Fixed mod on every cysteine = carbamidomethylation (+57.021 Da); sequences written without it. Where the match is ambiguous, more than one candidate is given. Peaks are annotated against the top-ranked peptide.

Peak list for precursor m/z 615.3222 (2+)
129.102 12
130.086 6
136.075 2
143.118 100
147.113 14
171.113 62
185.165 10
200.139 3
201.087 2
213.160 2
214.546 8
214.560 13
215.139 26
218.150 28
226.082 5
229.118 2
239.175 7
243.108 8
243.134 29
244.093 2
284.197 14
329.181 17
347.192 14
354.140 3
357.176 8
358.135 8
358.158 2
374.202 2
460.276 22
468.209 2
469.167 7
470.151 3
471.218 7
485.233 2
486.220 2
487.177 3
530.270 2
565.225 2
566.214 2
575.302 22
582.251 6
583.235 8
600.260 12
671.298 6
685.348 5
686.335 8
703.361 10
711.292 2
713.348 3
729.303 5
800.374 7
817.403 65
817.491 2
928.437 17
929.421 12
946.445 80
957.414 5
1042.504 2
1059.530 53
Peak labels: 147.113 is y1, 218.150 is y2, 347.192 is y3, 460.276 is y4, 575.302 is y5, 703.361 is y6, 817.403 is y7, 946.445 is y8, 1059.530 is y9, 530.270 is y9++, 171.113 is b2, 284.197 is b3, 129.102 is y1-H2O, 130.086 is y1-NH3, 200.139 is y2-H2O, 329.181 is y3-H2O, 685.348 is y6-H2O, 686.335 is y6-NH3, 800.374 is y7-NH3, 928.437 is y8-H2O, 929.421 is y8-NH3, 1042.504 is y9-NH3, 143.118 is a2, 185.165 is int VI-CO, 201.087 is int EA, 213.160 is int VI, 215.139 is int IE-CO, 226.082 is int EN-H2O, 229.118 is int DL, 243.108 is int NQ, 243.134 is int IE, 244.093 is int EN, 357.176 is int IEN, 358.135 is int NQD, 358.158 is int DLE, 471.218 is int NQDL, 485.233 is int IENQ, 486.220 is int QDLE, 487.177 is int ENQD
Plausible peptides:
* AVIENQDLEAK | secure
Molecular formula: C52H88N14O20; Calculated mass: 1228.6299 Da; Explained intensity: 87%; Bond coverage: 9 of 10; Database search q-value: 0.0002; Order not shown by the fragments: A1-V2

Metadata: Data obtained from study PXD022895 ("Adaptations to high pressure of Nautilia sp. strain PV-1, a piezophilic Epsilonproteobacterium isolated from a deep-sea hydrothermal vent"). The material is from Nautilia sp. PV-1. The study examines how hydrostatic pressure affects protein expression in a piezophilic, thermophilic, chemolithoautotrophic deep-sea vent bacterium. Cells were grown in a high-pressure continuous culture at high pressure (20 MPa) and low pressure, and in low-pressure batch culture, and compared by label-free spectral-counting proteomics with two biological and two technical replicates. Sample conditions: strain: PV-1; material: cells; genome: NZ_CP026530. Cleavage enzyme: trypsin. MS used: Q Exactive HF.